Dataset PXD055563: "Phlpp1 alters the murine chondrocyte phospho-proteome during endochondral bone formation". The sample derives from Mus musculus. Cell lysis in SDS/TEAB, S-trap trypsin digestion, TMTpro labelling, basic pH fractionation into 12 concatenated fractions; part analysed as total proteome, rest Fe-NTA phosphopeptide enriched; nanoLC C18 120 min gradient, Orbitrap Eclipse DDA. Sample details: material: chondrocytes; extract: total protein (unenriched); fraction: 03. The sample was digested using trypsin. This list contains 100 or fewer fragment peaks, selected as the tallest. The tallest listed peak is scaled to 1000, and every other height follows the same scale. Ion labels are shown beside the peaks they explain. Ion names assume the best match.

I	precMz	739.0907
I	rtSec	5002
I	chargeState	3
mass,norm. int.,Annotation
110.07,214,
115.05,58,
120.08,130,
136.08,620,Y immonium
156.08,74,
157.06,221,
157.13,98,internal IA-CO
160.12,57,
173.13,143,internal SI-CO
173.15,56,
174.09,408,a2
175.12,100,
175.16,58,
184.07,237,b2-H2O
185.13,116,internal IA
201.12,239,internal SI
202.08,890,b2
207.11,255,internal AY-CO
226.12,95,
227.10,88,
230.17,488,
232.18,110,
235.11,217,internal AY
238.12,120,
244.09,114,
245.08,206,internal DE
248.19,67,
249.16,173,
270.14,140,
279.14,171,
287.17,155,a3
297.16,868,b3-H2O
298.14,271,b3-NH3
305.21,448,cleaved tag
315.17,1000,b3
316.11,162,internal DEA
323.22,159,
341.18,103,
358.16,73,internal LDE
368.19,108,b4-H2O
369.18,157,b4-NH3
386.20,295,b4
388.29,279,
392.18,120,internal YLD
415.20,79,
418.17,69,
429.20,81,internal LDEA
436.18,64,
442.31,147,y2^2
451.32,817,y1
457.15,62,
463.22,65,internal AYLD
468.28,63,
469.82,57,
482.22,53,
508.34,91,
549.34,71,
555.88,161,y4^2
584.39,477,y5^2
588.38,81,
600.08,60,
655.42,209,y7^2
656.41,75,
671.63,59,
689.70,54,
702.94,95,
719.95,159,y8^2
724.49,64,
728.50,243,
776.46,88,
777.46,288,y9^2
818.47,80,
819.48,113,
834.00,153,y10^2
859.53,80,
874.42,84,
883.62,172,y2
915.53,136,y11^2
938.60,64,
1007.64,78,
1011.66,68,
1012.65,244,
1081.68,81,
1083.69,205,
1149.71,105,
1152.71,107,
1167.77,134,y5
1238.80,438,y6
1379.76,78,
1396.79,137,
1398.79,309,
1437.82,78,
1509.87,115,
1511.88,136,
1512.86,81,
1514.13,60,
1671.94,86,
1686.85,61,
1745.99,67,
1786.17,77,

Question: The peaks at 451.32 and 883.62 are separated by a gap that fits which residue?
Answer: Measured gap 432.30 versus residue mass 432.30: a match to lysine (K) with a TMTpro tag.

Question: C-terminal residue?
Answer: K = lysine.

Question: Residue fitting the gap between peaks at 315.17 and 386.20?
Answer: gap=71.03; residue=alanine (A); residue mass=71.04

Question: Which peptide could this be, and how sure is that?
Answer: NSIAYLDEAAGNLK[TMTpro]K[TMTpro]
Certainty: 0.99
Other candidates: none

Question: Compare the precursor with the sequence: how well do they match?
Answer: Error in ppm: -0.1 (calculated m/z 739.0908).

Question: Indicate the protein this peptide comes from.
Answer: Collagen alpha-1(II) chain (Col2a1, P28481), residues 1395 to 1409.